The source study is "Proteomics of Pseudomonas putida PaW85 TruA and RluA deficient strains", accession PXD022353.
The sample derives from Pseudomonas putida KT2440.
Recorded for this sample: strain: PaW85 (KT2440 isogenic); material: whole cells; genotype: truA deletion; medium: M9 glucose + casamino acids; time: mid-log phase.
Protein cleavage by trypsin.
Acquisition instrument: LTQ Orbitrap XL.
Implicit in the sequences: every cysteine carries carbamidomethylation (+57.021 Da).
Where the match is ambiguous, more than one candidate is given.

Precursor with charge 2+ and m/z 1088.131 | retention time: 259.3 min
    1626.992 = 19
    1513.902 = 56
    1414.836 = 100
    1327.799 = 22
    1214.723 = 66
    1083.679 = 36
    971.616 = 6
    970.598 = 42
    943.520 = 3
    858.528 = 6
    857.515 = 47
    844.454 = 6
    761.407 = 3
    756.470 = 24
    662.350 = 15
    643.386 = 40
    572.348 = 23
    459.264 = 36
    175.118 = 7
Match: AFTTQLVSLMLLTLALGQVR
Reliability: 0.99
Intensity explained: 97%; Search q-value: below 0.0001; Source protein: Glutamine--fructose-6-phosphate aminotransferase [isomerizing] (glmS, Q88BX8); Protein's organism: Pseudomonas putida; Measured neutral mass: 2174.247 Da
Peak annotations: 175.118 (y1+ +R) | 459.264 (y4+ +GQV) | 572.348 (y5+ +L) | 643.386 (y6+ +A) | 756.470 (y7+ +L) | 857.515 (y8+ +T) | 970.598 (y9+ +L) | 1083.679 (y10+ +L) | 1214.723 (y11+ +M) | 1327.799 (y12+ +L) | 1414.836 (y13+ +S) | 1513.902 (y14+ +V) | 1626.992 (y15+ +L) | 662.350 (b6+) | 761.407 (b7+ +V) | 943.520 (b9-H2O+)